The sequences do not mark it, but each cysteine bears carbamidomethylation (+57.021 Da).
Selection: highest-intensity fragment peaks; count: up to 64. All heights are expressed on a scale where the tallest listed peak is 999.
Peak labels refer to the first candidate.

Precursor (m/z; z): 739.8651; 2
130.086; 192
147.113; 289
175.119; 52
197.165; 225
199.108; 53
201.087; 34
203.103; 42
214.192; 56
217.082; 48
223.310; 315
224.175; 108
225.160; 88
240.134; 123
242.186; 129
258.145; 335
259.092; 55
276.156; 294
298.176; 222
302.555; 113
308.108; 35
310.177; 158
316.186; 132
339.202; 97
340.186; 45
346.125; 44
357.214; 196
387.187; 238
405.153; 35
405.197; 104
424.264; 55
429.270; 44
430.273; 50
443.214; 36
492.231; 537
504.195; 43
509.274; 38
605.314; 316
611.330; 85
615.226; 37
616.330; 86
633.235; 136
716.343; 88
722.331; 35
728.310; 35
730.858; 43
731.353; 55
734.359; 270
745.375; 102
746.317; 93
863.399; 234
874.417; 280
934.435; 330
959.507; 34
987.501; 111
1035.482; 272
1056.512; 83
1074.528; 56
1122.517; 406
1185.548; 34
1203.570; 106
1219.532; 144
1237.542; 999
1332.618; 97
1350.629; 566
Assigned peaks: none made
Shortlist: unknown

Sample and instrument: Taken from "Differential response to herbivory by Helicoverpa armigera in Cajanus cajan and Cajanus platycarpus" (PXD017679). The sample was sourced from Cajanus cajan. Recorded for this sample: material: leaf. The proteins were cleaved with trypsin. Which instrument? Q Exactive HF.